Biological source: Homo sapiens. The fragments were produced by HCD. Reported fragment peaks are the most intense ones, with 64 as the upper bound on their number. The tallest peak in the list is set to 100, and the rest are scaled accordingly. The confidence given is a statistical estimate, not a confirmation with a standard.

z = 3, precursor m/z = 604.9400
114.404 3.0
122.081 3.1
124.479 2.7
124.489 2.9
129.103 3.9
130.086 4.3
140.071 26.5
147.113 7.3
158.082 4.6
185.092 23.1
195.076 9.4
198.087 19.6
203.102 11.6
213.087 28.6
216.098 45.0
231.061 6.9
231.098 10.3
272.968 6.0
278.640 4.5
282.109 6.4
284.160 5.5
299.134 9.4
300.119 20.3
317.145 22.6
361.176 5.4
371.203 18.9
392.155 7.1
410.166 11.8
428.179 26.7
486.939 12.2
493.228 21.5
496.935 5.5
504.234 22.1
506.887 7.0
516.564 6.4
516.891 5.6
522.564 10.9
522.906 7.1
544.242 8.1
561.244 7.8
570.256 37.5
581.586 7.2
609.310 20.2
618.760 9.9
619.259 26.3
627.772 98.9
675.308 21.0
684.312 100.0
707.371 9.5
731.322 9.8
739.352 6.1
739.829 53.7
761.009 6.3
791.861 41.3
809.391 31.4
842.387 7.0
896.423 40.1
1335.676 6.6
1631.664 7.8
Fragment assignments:
147.113	y1 +K
371.203	y3 +SH
609.310	y5 +TH
809.391	y7 +AE
896.423	y8 +S
570.256	y10++ +DQ
627.772	y11++ +D
684.312	y12++ +L
791.861	y14++ +SQ
842.387	y15++ +T
231.098	b2 +ET
129.103	y1-H2O
130.086	y1-NH3
504.234	y9-NH3++
561.244	y10-H2O++
618.760	y11-H2O++
619.259	y11-NH3++
675.308	y12-H2O++
739.829	y13-NH3++
213.087	b2-H2O
300.119	b3-H2O
428.179	b4-H2O
203.102	a2
198.087	int(SQ-H2O)
216.098	int(SQ)
231.061	int(DD)
299.134	int(TSQ-H2O)
317.145	int(TSQ)
Putative IDs:
- ETSQLDDQSAETHSHK (prob. 99%)
Modified residues: none
Formula: C72H113N23O32
Monoisotopic mass: 1811.7922 Da
Mass error: +3.3 ppm
Explained intensity: 74%
Cleavages seen: 10 of 15
Species: Homo sapiens
Measured neutral mass: 1811.798 Da
Residues whose order the peaks leave open: S3-Q4, D7-Q8, A10-E11, T12-H13, S14-H15